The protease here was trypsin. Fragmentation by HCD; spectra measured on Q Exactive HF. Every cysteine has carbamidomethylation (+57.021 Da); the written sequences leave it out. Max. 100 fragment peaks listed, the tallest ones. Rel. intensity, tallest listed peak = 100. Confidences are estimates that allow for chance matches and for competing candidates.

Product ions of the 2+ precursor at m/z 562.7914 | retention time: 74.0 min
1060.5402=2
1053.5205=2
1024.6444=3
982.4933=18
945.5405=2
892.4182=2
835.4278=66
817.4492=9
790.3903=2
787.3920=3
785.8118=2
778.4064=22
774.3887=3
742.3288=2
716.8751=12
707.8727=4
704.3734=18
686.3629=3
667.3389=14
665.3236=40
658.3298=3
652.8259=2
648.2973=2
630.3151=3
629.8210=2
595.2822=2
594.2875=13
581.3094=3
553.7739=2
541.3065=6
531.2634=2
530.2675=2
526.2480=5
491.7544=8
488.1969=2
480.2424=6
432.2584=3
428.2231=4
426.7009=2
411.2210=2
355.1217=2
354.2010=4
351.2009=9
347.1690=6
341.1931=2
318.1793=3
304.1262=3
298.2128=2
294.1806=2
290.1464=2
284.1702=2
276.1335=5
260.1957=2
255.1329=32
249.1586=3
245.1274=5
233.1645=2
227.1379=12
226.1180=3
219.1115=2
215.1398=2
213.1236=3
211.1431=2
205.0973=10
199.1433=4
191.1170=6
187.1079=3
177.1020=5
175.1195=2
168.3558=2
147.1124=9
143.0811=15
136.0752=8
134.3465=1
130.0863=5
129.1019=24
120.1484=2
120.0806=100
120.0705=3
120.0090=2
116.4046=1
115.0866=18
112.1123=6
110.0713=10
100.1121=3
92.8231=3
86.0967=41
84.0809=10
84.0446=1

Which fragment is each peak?
147.1124 → y1 +K
294.1806 → y2 +F
351.2009 → y3 +G
480.2424 → y4 +E
594.2875 → y5 +N
665.3236 → y6 +A
778.4064 → y7 +L
835.4278 → y8 +G
982.4933 → y9 +F
491.7544 → y9++
1053.5205 → y10 +A
143.0811 → b2 +AA
290.1464 → b3 +F
347.1690 → b4 +G
129.1019 → y1-H2O
130.0863 → y1-NH3
648.2973 → y6-NH3
115.0866 → a2
177.1020 → internal-FG-CO
191.1170 → internal-AF-CO
205.0973 → internal-FG
219.1115 → internal-AF
276.1335 → internal-AFG
318.1793 → internal-FGL
84.0446 → E-H2O immonium
84.0809 → K-NH3 immonium
86.0967 → L/I immonium
120.0806 → F immonium

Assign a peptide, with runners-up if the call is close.
AAFGLANEGFK
Certainty: secure

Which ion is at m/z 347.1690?
m/z 347.1690 is b4: the first 4 residues (AAFG), charge 1+.

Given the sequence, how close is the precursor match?
theoretical_mz=562.7904; error=+1.8 ppm.

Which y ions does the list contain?
y1, y2, y3, y4, y5, y6, y7, y8, y9 and y10.